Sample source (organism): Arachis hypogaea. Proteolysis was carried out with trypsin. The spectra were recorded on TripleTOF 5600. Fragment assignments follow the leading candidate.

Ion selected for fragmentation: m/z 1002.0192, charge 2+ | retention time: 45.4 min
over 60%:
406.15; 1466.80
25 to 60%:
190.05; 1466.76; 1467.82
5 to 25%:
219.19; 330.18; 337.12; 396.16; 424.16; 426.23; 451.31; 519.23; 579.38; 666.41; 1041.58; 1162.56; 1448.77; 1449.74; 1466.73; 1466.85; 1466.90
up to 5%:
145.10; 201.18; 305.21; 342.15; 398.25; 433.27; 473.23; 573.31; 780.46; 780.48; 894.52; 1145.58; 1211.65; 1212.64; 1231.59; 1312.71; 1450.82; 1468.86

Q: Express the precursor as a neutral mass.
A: 2002.024 Da = 2 × (m/z − 1.00728).

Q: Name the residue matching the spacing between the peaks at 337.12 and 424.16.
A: Gap of 87.04 observed, consistent with residue mass 87.03 for serine (S).

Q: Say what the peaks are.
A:
451.31	y(1) +K[+304.2054]
579.38	y(2) +Q
666.41	y(3) +S
780.46	y(4) +N
1041.58	y(6) +FN
1211.65	y(8) +GI
1312.71	y(9) +T
1466.80	y(11) +PG
190.05	b(1) +[+42.0106]-M[+15.9949]
337.12	b(2) +F
424.16	b(3) +S
1448.77	y(11)-H2O
1449.74	y(11)-NH3
406.15	b(3)-H2O
519.23	b(4)-H2O
396.16	a(3)
426.23	internal PGTGI
305.21	whole tag

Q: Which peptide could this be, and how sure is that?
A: [+42.0106]-M[+15.9949]FSIPGTGIFNNSQK[+304.2054]
Match probability: 99%